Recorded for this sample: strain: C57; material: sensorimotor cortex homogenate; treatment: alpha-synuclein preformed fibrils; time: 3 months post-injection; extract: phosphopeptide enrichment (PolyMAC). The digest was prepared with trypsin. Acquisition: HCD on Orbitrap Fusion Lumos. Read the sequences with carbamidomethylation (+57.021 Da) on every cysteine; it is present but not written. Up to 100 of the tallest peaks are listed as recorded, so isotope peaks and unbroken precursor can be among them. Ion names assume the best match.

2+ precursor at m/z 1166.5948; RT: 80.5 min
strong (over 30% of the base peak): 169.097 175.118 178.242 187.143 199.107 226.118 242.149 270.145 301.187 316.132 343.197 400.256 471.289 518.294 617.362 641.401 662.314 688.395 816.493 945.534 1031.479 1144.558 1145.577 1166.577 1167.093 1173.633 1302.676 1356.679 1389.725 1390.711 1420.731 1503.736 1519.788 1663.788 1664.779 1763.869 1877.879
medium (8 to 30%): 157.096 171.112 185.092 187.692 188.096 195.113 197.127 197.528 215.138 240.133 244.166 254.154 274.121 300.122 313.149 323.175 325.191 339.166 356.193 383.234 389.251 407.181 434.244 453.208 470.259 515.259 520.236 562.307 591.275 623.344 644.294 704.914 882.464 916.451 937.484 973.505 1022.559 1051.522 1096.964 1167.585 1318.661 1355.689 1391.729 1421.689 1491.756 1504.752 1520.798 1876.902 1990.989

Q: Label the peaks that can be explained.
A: y(14) isotope at 1664.779; y(14) at 1663.788; b(3) at 343.197; a(2) at 187.143; y(6) at 688.395; y(12) at 1389.725; y(7) at 816.493; y(1) at 175.118; y(8) at 945.534; y(10) at 1173.633; y(13) at 1503.736; y(4) at 518.294; y(11) at 1302.676; y(5) at 617.362; y(13) isotope at 1504.752; int. QLN at 356.193; b(2) at 215.138; y(3) at 389.251; y(16) at 1876.902; b(2)-H2O at 197.127; b(3)-H2O at 325.191

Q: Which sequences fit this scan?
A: TIQLNVCNSEEVEKAVETIR, 99%

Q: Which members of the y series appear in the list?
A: y1, y3, y4, y5, y6, y7, y8, y10, y11, y12, y13, y14 and y16.

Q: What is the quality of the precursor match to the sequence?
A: The computed m/z is 1166.5943; the error is therefore +0.4 ppm.

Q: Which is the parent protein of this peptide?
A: D-beta-hydroxybutyrate dehydrogenase, mitochondrial (Bdh1, Q80XN0), residues 109 to 128.

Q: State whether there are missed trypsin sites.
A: Yes, 1; the enzyme did not cut after K14.